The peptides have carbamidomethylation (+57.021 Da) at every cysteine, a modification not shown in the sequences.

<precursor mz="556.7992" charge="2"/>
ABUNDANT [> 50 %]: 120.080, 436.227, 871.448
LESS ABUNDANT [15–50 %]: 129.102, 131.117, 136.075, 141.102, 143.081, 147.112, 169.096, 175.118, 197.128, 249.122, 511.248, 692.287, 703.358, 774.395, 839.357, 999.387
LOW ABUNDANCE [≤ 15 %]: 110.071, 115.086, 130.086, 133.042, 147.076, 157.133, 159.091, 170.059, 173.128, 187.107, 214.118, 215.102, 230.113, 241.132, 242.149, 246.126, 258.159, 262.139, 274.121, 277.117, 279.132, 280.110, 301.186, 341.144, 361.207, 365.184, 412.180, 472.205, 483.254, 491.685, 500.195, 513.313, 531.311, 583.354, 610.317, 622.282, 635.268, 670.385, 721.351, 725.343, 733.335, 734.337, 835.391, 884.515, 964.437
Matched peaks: 147.11 (y1), 262.14 (y2), 361.21 (y3), 531.31 (y5), 703.36 (y7), 774.40 (y8), 871.45 (y9), 436.23 (y9++), 143.08 (b2), 242.15 (b3), 129.10 (y1-H2O), 130.09 (y1-NH3), 115.09 (a2), 341.14 (int PAGD), 412.18 (int PAGDA), 511.25 (int PAGDAV)
Suggested sequence: AAVPAGDAVVDK
Confidence in the match: 0.99
Chemical formula: C48H81N13O17; Cleavages seen: 8 of 11; From protein: Acidic mammalian chitinase-like (LOC116288316, A0A6P8HE76); Residues: 185-196; Cleavage: one end was not made by the enzyme

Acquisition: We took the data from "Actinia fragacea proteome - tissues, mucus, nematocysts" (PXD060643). Organism of origin: Actinia fragacea. Digested with trypsin. Acquired on Q Exactive HF with HCD.